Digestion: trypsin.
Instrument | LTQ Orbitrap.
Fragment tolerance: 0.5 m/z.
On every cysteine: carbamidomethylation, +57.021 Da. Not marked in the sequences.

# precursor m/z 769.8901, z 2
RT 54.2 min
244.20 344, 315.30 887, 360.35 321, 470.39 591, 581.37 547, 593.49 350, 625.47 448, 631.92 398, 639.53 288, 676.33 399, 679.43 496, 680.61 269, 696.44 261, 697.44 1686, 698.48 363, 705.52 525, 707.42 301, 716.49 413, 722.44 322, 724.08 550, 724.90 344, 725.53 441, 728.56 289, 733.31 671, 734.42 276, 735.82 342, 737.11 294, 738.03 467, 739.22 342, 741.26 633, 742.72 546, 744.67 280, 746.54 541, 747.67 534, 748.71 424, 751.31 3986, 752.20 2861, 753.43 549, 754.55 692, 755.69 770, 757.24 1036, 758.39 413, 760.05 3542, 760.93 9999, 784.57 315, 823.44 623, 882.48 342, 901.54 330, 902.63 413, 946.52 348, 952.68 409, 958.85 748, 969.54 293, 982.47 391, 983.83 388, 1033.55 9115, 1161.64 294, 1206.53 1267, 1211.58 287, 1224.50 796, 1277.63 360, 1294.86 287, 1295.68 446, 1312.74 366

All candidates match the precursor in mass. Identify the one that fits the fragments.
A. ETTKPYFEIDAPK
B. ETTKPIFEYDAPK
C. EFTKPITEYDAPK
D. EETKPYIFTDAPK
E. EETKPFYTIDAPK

Candidate C. For the b and y ions, the match counts are 8 for A, 10 for B, 15 for C, 8 for D and 7 for E.

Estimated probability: 0.99
Peak identities: y2+ = 244.20, y3+ = 315.30, y5+ = 593.49, y6+ = 722.44, y7+ = 823.44, y9+ = 1033.55, y10+ = 1161.64, b6+ = 716.49, b8+ = 946.52, b10+ = 1224.50, b11+ = 1295.68, b10-H2O+ = 1206.53, b11-H2O+ = 1277.63, precursor-H2O++ = 760.93